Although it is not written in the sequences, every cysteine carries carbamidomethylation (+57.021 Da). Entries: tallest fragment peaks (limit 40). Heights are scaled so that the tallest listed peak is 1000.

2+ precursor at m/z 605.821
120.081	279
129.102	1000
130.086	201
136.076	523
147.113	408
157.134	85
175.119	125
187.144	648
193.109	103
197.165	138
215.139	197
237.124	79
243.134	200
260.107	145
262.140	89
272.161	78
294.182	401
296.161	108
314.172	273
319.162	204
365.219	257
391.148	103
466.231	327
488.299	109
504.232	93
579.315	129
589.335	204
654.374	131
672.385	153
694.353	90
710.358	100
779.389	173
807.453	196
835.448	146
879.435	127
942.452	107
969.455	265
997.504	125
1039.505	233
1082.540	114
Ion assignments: imm F at 120.081, y1-H2O at 129.102, y1-NH3 at 130.086, y1 at 147.113, internal GAM at 260.107, y2 at 262.140, y3 at 319.162, internal GAMM at 391.148, y4 at 466.231, y5 at 579.315, y6 at 710.358, y9 at 969.455, y10 at 1082.540
Peptide: KLGAMMLFGDK
Estimated probability: 99%
Mods: none
Chemical formula: C54H91N13O14S2
Calculated mass: 1209.6250 Da
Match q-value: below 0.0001
From protein: Alanine--tRNA ligase (alaS, Q8RFJ8)

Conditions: Sample species: Fusobacterium nucleatum subsp. nucleatum ATCC 23726. Sample details: strain: ATCC 23726; material: cells; genome: NZ_CP028109.1. Digestion protease: trypsin. Mass spectrometer Orbitrap Fusion, fragmentation HCD.